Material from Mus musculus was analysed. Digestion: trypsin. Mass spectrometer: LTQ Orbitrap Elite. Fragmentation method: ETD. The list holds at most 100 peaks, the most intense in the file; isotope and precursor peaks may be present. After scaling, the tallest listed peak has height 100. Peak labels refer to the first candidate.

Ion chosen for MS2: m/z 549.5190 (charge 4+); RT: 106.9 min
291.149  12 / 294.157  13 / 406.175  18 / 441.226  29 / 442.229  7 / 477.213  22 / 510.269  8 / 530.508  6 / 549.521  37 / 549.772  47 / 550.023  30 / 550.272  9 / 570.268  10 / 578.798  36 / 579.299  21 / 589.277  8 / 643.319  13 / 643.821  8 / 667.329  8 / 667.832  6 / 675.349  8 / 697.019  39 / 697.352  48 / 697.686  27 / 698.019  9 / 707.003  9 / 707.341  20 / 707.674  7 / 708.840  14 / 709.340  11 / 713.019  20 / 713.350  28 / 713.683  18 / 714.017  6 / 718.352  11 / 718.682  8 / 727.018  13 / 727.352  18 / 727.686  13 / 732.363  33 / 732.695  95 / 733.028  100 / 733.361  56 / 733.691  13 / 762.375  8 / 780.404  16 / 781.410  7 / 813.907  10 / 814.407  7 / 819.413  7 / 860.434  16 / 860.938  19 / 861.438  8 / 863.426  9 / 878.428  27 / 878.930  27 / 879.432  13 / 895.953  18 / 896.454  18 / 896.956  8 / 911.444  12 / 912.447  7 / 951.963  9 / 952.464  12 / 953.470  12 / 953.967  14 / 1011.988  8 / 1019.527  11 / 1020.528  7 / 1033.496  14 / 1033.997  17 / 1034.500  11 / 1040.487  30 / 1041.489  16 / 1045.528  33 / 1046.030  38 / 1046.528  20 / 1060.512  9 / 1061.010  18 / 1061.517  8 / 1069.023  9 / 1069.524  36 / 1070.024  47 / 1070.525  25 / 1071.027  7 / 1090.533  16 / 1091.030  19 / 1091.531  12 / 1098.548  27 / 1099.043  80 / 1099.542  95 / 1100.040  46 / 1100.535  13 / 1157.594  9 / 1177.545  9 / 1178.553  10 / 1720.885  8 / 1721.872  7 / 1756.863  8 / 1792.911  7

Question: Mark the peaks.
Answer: 291.149 is c2, 294.157 is z2, 406.175 is c3, 441.226 is z3, 442.229 is z3 isotope, 477.213 is c4, 510.269 is c9++, 549.521 is p++++, 549.772 is p++++ isotope, 550.023 is p++++ 2nd isotope, 550.272 is p++++ 3rd isotope, 570.268 is z4, 578.798 is c10++, 579.299 is c10++ isotope, 589.277 is z9++, 643.319 is c11++, 643.821 is c11++ isotope, 675.349 is c6, 708.840 is c12++, 709.340 is c12++ isotope, 732.363 is p+++, 762.375 is c7, 780.404 is z6, 781.410 is z6+H, 813.907 is c14++, 814.407 is c14++ isotope, 860.434 is z14++, 860.938 is z14++ isotope, 861.438 is z14++ 2nd isotope, 863.426 is c8, 878.428 is c15++, 878.930 is c15++ isotope, 879.432 is c15++ 2nd isotope, 895.953 is z15++, 896.454 is z15++ isotope, 896.956 is z15++ 2nd isotope, 911.444 is z7, 912.447 is z7+H, 951.963 is c16++, 952.464 is c16++ isotope, 1019.527 is c9, 1020.528 is c9 isotope, 1033.496 is c17++, 1033.997 is c17++ isotope, 1034.500 is c17++ 2nd isotope, 1040.487 is z8, 1041.489 is z8+H, 1177.545 is z9, 1178.553 is z9+H

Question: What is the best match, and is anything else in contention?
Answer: C[+57.0215]LDAVVSTRHEMLPEFYK, 99%

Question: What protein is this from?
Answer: Cullin-associated NEDD8-dissociated protein 1 (Cand1, Q6ZQ38), residues 356 to 373.

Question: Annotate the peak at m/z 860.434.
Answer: m/z 860.434 = z14++; the last 14 residues (VVSTRHEMLPEFYK), charge 2+.

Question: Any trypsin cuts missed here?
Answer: 1 found, after R9.

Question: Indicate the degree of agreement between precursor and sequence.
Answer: From the calculated m/z, 549.5211, an error of -3.7 ppm follows.